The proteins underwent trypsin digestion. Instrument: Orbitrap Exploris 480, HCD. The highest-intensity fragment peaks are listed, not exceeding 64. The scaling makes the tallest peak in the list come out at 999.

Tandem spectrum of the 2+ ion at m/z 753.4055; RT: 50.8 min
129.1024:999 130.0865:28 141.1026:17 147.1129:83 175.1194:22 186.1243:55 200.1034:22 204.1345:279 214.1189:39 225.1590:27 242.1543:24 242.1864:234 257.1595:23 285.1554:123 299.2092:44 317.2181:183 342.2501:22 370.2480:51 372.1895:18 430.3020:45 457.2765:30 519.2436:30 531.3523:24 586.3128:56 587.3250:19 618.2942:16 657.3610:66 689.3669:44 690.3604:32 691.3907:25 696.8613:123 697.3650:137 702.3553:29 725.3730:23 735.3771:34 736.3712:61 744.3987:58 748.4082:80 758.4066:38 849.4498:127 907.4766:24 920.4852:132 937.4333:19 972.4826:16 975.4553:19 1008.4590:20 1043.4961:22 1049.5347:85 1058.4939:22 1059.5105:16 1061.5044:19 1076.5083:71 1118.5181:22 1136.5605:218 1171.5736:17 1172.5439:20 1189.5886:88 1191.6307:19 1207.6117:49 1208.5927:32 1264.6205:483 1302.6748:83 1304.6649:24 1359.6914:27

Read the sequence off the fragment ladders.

For precursor m/z 753.4055 and charge 2+: neutral mass 1504.796 Da.

In the y series, reading runs from the C-terminus and begins at water plus a proton (19.018):
y1 147.1129: +128.0951 = K
y2 204.1345: +57.0216 = G
y3 317.2181: +113.0836 = L/I
y4 430.3020: +113.0839 = L/I
y5 531.3523: +101.0503 = T
y6 691.3907: +160.0384 = C(+57.02)
y7 748.4082: +57.0175 = G
y8 849.4498: +101.0416 = T
y9 920.4852: +71.0354 = A
y10 1049.5347: +129.0495 = E
y11 1136.5605: +87.0258 = S
y12 1207.6117: +71.0512 = A
y13 1264.6205: +57.0088 = G
Last y -> MH+ (whole peptide): 241.18 = a gap, perhaps K + L/I

b series, read from the N-terminus, starting from a proton (1.007):
b2 242.1864: +241.1791 = a gap, perhaps K + L/I
b3 299.2092: +57.0228 = G
b4 370.2480: +71.0388 = A
b5 457.2765: +87.0285 = S
b6 586.3128: +129.0363 = E
b7 657.3610: +71.0482 = A
b8 758.4066: +101.0456 = T
b10 975.4553: +217.0487 = a gap, perhaps C(+57.02) + G
b11 1076.5083: +101.0530 = T
b12 1189.5886: +113.0803 = L/I
b13 1302.6748: +113.0862 = L/I
b14 1359.6914: +57.0166 = G
Remaining mass between the last b ion and MH+ - H2O: 128.10 = K

Partial sequence: [gap 241.1791]GASEATGC(cam)TLLGK. L stands for leucine or isoleucine, which have the same mass.

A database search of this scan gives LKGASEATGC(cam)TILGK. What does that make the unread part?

The gap of 241.1791 is LK, calculated 241.179.
Peptide mass: 1504.792 Da (calculated).

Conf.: 99%
Ion assignments: y1 = 147.1129, y2 = 204.1345, y3 = 317.2181, y4 = 430.3020, y5 = 531.3523, y6 = 691.3907, y7 = 748.4082, y8 = 849.4498, y9 = 920.4852, y10 = 1049.5347, y11 = 1136.5605, y12 = 1207.6117, y13 = 1264.6205, y14^2 = 696.8613, b2 = 242.1864, b3 = 299.2092, b4 = 370.2480, b5 = 457.2765, b6 = 586.3128, b7 = 657.3610, b8 = 758.4066, b10 = 975.4553, b11 = 1076.5083, b12 = 1189.5886, b13 = 1302.6748, b14 = 1359.6914, y1-H2O = 129.1024, y1-NH3 = 130.0865, y2-H2O = 186.1243, b2-NH3 = 225.1590, b11-H2O = 1058.4939, b12-H2O = 1171.5736, a4 = 342.2501, parent-H2O^2 = 744.3987, internal KGA = 257.1595, y14^2 M+1 = 697.3650